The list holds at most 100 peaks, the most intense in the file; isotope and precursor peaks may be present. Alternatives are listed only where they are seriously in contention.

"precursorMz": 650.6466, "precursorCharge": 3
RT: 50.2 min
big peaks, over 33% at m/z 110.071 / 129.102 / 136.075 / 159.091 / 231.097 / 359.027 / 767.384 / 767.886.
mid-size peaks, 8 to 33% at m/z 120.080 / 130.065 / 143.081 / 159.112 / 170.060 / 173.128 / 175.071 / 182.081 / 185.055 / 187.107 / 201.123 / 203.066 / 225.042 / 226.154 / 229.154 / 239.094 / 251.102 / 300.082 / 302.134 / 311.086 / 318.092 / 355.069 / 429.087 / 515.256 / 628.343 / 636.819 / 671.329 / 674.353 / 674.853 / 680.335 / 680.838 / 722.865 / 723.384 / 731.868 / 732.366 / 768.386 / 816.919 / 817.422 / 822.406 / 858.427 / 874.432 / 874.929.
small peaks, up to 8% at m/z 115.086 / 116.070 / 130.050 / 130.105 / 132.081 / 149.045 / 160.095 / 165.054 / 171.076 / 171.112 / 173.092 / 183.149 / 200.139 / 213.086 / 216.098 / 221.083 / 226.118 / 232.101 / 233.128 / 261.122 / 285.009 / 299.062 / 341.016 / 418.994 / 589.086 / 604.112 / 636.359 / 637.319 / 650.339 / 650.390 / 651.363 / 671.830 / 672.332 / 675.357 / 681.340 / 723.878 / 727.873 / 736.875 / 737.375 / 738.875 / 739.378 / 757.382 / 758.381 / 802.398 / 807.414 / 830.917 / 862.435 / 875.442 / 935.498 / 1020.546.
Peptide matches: {"DSDVGEYRAVTELGRPDA": 0.99}
Monoisotopic mass: 1948.9126 Da; Precursor error: +2.7 ppm; Cleavages seen: 10 of 17; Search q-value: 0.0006; From protein: HLA class II histocompatibility antigen, DR beta 5 chain (HLA-DRB5, Q30154); Protein positions: 70-87; Organism: Homo sapiens; Neutral mass: 1948.918 Da; Order not fixed by the main ion series: D1-S2, Y7-V10, G14-R15, P16-A18
Explained peaks: 302.134 y3+, 515.256 y5+, 628.343 y6+, 757.382 y7+, 858.427 y8+, 674.353 y12++, 738.875 y13++, 767.384 y14++, 816.919 y15++, 874.432 y16++, 203.066 b2+, 318.092 b3+, 739.378 y7-H2O+, 185.055 b2-H2O+, 300.082 b3-H2O+, 175.071 a2+, 136.075 Y immonium, 674.853 y12++ isotope, 675.357 y12++ 2nd isotope, 758.381 y7+ isotope, 767.886 y14++ isotope, 768.386 y14++ 2nd isotope, 817.422 y15++ isotope, 874.929 y16++ isotope

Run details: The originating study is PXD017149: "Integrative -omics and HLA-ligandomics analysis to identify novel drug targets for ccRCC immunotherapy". Origin (species): Homo sapiens. Note that the peptides were measured with no protease digestion. Data were collected with HCD fragmentation on LTQ Orbitrap.